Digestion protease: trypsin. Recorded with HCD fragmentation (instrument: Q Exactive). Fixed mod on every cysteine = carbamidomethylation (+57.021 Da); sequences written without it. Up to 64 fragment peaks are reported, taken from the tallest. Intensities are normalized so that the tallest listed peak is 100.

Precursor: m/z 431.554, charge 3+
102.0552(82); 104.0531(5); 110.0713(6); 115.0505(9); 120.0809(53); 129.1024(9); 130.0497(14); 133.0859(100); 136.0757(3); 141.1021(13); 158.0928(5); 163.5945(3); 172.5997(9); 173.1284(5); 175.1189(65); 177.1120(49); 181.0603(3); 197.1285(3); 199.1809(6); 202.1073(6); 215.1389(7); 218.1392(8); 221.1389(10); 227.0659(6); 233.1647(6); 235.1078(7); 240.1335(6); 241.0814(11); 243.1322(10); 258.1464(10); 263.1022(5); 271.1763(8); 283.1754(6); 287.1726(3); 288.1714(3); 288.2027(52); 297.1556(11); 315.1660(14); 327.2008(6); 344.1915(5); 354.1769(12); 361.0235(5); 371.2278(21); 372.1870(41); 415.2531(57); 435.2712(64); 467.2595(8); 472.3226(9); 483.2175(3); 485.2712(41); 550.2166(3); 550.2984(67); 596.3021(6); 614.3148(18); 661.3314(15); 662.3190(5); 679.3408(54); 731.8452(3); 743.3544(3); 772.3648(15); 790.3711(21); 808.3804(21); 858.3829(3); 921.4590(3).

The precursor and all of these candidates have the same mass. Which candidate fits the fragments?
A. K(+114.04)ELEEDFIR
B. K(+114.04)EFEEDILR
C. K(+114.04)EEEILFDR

A
Match counts for b and y ions: 13 for A, 4 for B and 5 for C.

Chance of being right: 99%
Fragment assignments:
imm. E: 102.0552
y4: 550.2984
y1: 175.1189
y3: 435.2712
y5: 679.3408
imm. F: 120.0809
y2: 288.2027
b2: 372.1870
b3: 485.2712
y6-H2O: 790.3711
y6: 808.3804
b4: 614.3148
y5-H2O: 661.3314
b2-H2O: 354.1769
int(EL): 243.1322
y3++: 218.1392
y2-NH3: 271.1763
b3-H2O: 467.2595
int(DF-CO): 235.1078
int(EL-CO): 215.1389
b4-H2O: 596.3021
a2: 344.1915
int(DF): 263.1022
y1-NH3: 158.0928
y5-NH3: 662.3190
y7: 921.4590
b5: 743.3544
b6: 858.3829